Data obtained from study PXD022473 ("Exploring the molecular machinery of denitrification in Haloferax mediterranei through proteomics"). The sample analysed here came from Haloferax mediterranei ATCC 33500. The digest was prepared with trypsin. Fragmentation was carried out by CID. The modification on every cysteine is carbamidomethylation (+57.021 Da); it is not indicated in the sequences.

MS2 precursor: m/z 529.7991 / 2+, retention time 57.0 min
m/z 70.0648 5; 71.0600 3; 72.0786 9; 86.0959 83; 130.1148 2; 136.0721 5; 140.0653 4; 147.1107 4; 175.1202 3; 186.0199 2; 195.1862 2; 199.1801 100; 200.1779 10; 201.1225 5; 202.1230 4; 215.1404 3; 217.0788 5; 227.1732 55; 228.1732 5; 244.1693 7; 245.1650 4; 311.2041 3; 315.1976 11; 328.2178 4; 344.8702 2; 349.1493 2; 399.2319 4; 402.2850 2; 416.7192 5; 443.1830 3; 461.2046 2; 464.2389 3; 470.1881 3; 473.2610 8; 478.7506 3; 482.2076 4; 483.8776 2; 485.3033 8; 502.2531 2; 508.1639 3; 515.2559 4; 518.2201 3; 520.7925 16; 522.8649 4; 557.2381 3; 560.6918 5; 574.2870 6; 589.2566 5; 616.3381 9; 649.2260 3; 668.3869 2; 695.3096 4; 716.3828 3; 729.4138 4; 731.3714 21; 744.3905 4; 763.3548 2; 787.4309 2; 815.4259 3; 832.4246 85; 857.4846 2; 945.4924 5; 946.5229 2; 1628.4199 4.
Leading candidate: LITDMGLAPK [0.99]
Chemical formula: C47H83N11O14S; Calculated mass: 1057.5842 Da; Error: -0.5 ppm; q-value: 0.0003; From protein: Carbohydrate ABC transporter permease (malFG-4, I3R824); Position in protein: 69-78; Neutral mass: 1057.584 Da; Order not shown by the fragments: G6-L7
Ions assigned:
m/z 70.0648: imm(P)
m/z 86.0959: imm(L/I)
m/z 147.1107: y1
m/z 199.1801: a2
m/z 217.0788: internal TD
m/z 227.1732: b2
m/z 244.1693: y2
m/z 315.1976: y3
m/z 328.2178: b3
m/z 416.7192: y8^2
m/z 461.2046: internal ITDM
m/z 464.2389: y9-H2O^2
m/z 473.2610: y9^2
m/z 485.3033: y5
m/z 520.7925: precursor-H2O^2
m/z 574.2870: b5
m/z 616.3381: y6
m/z 731.3714: y7
m/z 744.3905: b7
m/z 787.4309: a8
m/z 815.4259: b8
m/z 832.4246: y8
m/z 945.4924: y9